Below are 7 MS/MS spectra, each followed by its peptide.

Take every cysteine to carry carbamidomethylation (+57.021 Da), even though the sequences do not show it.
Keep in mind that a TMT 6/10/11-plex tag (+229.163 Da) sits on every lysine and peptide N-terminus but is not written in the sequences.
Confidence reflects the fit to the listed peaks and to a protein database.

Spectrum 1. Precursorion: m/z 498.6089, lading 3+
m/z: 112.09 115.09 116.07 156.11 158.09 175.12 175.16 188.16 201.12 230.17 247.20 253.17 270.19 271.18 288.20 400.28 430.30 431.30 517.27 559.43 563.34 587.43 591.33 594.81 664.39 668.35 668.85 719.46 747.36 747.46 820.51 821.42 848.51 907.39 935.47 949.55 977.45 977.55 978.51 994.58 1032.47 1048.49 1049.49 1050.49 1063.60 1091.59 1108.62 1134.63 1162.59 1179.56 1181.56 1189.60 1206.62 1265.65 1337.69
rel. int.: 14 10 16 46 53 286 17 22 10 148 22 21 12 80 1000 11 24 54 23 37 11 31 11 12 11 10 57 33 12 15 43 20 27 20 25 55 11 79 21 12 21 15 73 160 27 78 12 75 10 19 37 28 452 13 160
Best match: KCTENDIR (confidence 0.99)
Fragment assignments:
ion	m/z
y2+	288.20
b6+	1206.62
y1+	175.12
intact tag	230.17
y2-NH3+	271.18
b4+	977.55
b5+	1091.59
a4+	949.55
y1-NH3+	158.09
a3+	820.51
a1+	559.43
a2+	719.46
b1+	587.43
b6-NH3+	1189.60
a5+	1063.60
b3+	848.51
y4+	517.27
y7+	907.39
b2+	747.46
imm. R-NH3	112.09
y6+	747.36
b6-H2O++	594.81
y2-H2O+	270.19

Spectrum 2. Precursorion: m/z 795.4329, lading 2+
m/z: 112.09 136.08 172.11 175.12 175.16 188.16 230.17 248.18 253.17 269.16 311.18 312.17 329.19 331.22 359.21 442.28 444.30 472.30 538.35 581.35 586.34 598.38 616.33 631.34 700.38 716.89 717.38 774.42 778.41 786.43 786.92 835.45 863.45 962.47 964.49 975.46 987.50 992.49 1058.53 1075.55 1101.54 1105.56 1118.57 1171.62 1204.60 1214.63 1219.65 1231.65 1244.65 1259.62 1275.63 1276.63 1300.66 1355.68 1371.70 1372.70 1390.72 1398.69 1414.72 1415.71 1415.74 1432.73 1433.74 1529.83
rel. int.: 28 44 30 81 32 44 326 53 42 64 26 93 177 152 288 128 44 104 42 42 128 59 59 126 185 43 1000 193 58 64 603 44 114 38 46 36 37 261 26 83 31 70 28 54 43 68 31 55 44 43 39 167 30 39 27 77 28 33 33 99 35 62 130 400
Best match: ELNNYEIRPGR (confidence 0.99)
Fragment assignments:
ion	m/z
prec-NH3++	786.92
intact tag	230.17
b1+	359.21
b6+	992.49
b4+	700.38
y3+	329.19
a1+	331.22
b3+	586.34
b8++	631.34
b5+	863.45
b2+	472.30
y3-NH3+	312.17
y1+	175.12
b7+	1105.56
y10-NH3+	1214.63
prec-H2O++	786.43
y5+	598.38
y10++	616.33
y10+	1231.65
a6+	964.49
a5+	835.45
b8-NH3+	1244.65
a2+	444.30
imm. Y	136.08
y5-NH3+	581.35
y8-NH3+	987.50
b6-NH3+	975.46
b10+	1415.74
y9-NH3+	1101.54
y9+	1118.57
imm. R-NH3	112.09
y3-H2O+	311.18

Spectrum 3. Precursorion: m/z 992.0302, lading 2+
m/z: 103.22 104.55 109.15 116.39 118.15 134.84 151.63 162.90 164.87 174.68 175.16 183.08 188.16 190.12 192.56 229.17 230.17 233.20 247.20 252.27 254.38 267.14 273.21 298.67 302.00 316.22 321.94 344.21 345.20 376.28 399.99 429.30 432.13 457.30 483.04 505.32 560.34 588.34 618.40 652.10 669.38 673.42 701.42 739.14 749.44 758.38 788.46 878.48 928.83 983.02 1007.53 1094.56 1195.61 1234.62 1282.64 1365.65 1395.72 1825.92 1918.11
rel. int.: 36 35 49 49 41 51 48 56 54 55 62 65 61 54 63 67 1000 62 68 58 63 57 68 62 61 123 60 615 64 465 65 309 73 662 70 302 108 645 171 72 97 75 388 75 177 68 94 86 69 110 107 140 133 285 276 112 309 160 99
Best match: NLMLSTSEEMIEK (confidence 0.99)
Fragment assignments:
ion	m/z
intact tag	230.17
b2+	457.30
b3+	588.34
b1+	344.21
y1+	376.28
b4+	701.42
a2+	429.30
y10+	1395.72
y2+	505.32
b9+	1234.62
y9+	1282.64
y4+	749.44
y3+	618.40
y7+	1094.56
y8+	1195.61
a1+	316.22
b10+	1365.65
prec-H2O++	983.02
a3+	560.34
y6+	1007.53
b5+	788.46
y5+	878.48
a4+	673.42

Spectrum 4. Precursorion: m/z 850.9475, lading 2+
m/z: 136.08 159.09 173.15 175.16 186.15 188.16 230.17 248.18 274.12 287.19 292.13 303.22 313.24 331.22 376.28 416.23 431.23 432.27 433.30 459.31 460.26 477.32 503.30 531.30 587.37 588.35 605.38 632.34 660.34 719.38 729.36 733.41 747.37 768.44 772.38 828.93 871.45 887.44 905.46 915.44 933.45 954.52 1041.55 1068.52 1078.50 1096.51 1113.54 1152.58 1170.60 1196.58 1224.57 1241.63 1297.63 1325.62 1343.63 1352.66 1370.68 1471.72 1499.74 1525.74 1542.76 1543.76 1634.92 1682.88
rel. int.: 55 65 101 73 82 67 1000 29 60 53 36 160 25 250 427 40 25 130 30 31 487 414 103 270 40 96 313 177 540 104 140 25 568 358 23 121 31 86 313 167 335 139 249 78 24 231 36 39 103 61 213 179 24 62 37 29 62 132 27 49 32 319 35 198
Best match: TEAESWYQTK (confidence 0.99)
Fragment assignments:
ion	m/z
intact tag	230.17
b5+	747.37
b4+	660.34
b2+	460.26
y1+	376.28
y2+	477.32
y4+	768.44
b6+	933.45
y3+	605.38
a6+	905.46
b3+	531.30
b1+	331.22
y6+	1041.55
b7+	1096.51
b8+	1224.57
y8+	1241.63
a4+	632.34
b6-H2O+	915.44
a1+	303.22
b5-H2O+	729.36
y5+	954.52
a2+	432.27
a5+	719.38
a3+	503.30
y7+	1170.60
y3-NH3+	588.35
a7+	1068.52
imm. W	159.09
b9+	1325.62
y9+	1370.68
a8+	1196.58
internal SW	274.12
imm. Y	136.08
y3-H2O+	587.37
y7-H2O+	1152.58
internal YQ	292.13
y2-H2O+	459.31
y9-H2O+	1352.66
b7-H2O+	1078.50
a9+	1297.63

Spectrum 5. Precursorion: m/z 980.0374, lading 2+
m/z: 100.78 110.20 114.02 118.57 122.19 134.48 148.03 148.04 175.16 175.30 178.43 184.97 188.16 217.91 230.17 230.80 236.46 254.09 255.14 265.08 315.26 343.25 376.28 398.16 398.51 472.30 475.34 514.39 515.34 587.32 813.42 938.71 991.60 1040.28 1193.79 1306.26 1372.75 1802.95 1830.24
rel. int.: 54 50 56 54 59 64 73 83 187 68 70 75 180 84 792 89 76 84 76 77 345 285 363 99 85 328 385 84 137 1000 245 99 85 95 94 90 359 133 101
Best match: IEDPEINSIEDVK (confidence 0.99)
Fragment assignments:
ion	m/z
b3+	587.32
intact tag	230.17
y2+	475.34
y1+	376.28
y10+	1372.75
a1+	315.26
b2+	472.30
b1+	343.25
b5+	813.42

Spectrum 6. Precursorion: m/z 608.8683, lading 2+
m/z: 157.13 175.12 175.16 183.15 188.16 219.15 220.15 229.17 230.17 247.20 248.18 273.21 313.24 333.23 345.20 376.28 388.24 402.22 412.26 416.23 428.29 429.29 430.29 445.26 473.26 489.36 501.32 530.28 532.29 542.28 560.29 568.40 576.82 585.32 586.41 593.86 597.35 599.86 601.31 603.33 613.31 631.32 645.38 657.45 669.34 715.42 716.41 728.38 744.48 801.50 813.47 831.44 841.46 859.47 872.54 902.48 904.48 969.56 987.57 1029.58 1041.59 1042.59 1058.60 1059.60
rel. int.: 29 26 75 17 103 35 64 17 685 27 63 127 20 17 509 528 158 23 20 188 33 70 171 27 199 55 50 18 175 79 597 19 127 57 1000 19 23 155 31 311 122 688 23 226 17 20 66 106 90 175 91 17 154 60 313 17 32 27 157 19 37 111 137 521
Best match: DAGSAPLK (confidence 0.99)
Fragment assignments:
ion	m/z
y3+	586.41
b5+	631.32
intact tag	230.17
b4+	560.29
y1+	376.28
b1+	345.20
y7+	872.54
a5+	603.33
y4+	657.45
b3+	473.26
b2+	416.23
a4+	532.29
y6+	801.50
a2+	388.24
prec-H2O++	599.86
b7+	841.46
b5-H2O+	613.31
b6+	728.38
a7+	813.47
y5+	744.48
b4-H2O+	542.28
y2+	489.36
a3+	445.26
y3-H2O+	568.40

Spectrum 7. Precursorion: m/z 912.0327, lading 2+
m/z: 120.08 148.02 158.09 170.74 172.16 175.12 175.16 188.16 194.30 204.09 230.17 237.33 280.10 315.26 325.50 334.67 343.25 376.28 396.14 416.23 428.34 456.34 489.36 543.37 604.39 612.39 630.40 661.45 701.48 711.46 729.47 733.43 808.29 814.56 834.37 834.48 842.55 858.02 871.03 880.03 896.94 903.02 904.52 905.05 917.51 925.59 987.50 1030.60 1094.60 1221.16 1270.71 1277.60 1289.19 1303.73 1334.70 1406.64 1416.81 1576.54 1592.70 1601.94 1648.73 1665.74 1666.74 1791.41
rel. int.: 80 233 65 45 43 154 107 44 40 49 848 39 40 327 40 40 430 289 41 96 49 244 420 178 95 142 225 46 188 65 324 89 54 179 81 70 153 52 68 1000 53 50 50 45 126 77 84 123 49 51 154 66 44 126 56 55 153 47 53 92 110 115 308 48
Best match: IISSVIM(ox)TEDIK (confidence 0.99)
Fragment assignments:
ion	m/z
prec-CH4SO++	880.03
intact tag	230.17
b1+	343.25
y2+	489.36
a1+	315.26
b5+	729.47
y1+	376.28
b2+	456.34
b4+	630.40
a5+	701.48
a6+	814.56
b3+	543.37
b10-CH4SO+	1270.71
b6+	842.55
y11-CH4SO+	1416.81
b4-H2O+	612.39
y6-CH4SO+	917.51
y10-CH4SO+	1303.73
y7-CH4SO+	1030.60
y3+	604.39
y4+	733.43
b7-CH4SO+	925.59
y5+	834.48
b5-H2O+	711.46
b10+	1334.70
prec-H2O++	903.02
y7+	1094.60
a2+	428.34

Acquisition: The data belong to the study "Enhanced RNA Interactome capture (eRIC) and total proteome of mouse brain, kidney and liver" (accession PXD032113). Source organism: Mus musculus. Ex vivo enhanced RNA interactome capture (eRIC) was used to define the RNA-bound proteomes of mouse brain, kidney and liver, comparing UV-crosslinked organ cryosections with non-crosslinked controls and with the total proteome input. Organ cryosections UV-crosslinked (254 nm) or not, lysed, poly(A) RNPs captured on LNA2.T beads and RNase-eluted; SP3 digestion, TMT10plex labelling, high-pH fractionation; nano-LC C18 on Orbitrap Fusion Lumos, positive DDA. enzyme=trypsin. Measured on Orbitrap Fusion Lumos.